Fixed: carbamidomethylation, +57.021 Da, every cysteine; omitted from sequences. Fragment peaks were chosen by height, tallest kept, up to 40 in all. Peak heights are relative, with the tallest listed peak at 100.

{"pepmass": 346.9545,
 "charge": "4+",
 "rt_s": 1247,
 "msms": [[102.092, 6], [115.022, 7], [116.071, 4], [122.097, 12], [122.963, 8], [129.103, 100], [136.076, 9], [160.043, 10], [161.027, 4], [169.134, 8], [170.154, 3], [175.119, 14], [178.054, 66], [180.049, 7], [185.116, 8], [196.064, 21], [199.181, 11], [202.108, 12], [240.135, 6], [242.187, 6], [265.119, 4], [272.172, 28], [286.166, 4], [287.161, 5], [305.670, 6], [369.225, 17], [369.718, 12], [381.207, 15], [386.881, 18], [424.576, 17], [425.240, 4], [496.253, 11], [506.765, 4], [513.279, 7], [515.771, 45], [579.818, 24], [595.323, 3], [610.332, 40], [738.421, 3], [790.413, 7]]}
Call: IIKYEKPGSPPR 99%
PTMs: none
Calculated mass: 1383.7874 Da
Mass error: +1.1 ppm
Cleavages seen: 9 of 11
Cleavage: one end was not made by the enzyme
Stretches of unproven order: Y4-E5, G8-S9
Assigned peaks:
m/z 136.076: imm(Y)
m/z 169.134: b3-H2O++
m/z 175.119: y1
m/z 185.116: y3++
m/z 199.181: a2
m/z 242.187: internal IK
m/z 272.172: y2
m/z 305.670: y6++
m/z 369.225: y3
m/z 369.718: y7++
m/z 386.881: y10+++
m/z 424.576: y11+++
m/z 496.253: y5-NH3
m/z 506.765: y9-H2O++
m/z 513.279: y5
m/z 515.771: y9++
m/z 579.818: y10++
m/z 610.332: y6
m/z 738.421: y7

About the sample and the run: The sample analysed here came from Homo sapiens. Proteolysis: trypsin. Fragmentation: HCD.